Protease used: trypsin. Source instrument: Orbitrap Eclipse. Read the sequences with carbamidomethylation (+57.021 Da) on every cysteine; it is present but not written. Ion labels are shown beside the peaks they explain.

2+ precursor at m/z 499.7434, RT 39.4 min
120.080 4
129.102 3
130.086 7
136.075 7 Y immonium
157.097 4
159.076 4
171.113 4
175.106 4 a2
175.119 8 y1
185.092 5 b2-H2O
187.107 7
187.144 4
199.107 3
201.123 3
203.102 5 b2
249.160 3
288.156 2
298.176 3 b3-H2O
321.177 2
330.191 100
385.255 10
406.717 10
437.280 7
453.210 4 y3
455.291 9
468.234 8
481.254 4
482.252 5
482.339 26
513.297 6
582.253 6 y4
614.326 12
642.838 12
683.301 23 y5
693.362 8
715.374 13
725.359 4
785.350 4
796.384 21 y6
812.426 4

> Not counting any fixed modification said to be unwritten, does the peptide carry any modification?
No, there is none to report.

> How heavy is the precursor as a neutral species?
997.472 Da, from (m/z − 1.00728) × 2.

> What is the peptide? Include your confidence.
TTLTEYDR (firm, 99%)
Apparently also in the isolation window: DAPTGGDPLR, charge 2, m/z 499.75; its peaks: y3 385.255, y6 614.326, y7 715.374, y8 812.426